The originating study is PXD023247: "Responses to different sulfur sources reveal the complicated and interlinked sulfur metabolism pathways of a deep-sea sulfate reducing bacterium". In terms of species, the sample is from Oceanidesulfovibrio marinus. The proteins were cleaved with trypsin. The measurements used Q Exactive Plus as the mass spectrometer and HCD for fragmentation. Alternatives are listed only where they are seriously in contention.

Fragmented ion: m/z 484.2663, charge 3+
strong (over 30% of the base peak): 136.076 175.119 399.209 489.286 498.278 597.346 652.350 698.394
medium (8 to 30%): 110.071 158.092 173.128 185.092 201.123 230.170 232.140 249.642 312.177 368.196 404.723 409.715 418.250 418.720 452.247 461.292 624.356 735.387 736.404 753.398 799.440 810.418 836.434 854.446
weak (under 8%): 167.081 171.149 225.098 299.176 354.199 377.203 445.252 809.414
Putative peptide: [TMT6plex]-TSAYTTVVSHR
Estimated confidence: high
Bond coverage: 9 of 10
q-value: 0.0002
Protein's organism: Oceanidesulfovibrio marinus
Precursor neutral mass: 1449.777 Da
Order not shown by the fragments: T1-S2
Peak annotations:
y4 498.278
Imm-Y 136.076
b3 489.286
y3 399.209
b4 652.350
y1 175.119
y5 597.346
y6 698.394
b5 753.398
b5-H2O 735.387
b6 854.446
b6-H2O 836.434
int(TV-CO) 173.128
y7 799.440
b2 418.250
y4(2+) 249.642
y2 312.177
a3 461.292
whole tag 230.170
y1-NH3 158.092
Imm-H 110.071
int(TV) 201.123
a4 624.356
y5(2+) 299.176
int(SH) 225.098